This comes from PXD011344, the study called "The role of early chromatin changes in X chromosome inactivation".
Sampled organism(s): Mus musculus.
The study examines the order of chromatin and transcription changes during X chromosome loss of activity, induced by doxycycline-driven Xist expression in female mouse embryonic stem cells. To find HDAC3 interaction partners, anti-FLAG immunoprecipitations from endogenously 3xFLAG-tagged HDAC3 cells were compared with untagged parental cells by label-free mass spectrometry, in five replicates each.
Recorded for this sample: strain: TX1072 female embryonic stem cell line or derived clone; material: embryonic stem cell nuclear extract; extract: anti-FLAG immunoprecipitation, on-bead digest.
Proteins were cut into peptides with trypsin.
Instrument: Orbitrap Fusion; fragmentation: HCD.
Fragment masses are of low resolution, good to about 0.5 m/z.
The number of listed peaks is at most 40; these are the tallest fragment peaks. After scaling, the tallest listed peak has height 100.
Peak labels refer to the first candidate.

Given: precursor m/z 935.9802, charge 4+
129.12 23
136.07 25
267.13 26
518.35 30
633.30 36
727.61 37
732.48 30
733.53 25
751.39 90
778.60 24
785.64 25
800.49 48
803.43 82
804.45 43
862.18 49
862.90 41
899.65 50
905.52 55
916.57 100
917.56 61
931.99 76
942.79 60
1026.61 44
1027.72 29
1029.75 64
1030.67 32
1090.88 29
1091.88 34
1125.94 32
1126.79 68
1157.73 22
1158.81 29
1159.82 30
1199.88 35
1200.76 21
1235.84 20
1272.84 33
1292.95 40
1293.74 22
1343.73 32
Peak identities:
  129.12 y1-H2O
  136.07 immonium Y
  267.13 b2
  518.35 y4
  633.30 y5
  727.61 b19+++
  732.48 y6
  751.39 b20+++
  778.60 b13++
  800.49 b21+++
  803.43 y7
  804.45 y7 iso1
  862.18 b23+++
  916.57 y8
  917.56 y8 iso1
  942.79 b25+++
  1026.61 b18++
  1029.75 y19++ or y9
  1090.88 b19++
  1125.94 b20++
  1157.73 y10
  1199.88 b21++
  1272.84 y11
  1292.95 b23++
  1343.73 y12
Possible peptides: {"HEDFDKAINVQEEKIAALQAFADQLIAVDHYAK": "90%"}
Mods: none; Error: +1.9 ppm; Explained intensity: 66%; From protein: Spectrin alpha chain, non-erythrocytic 1 (Sptan1, P16546)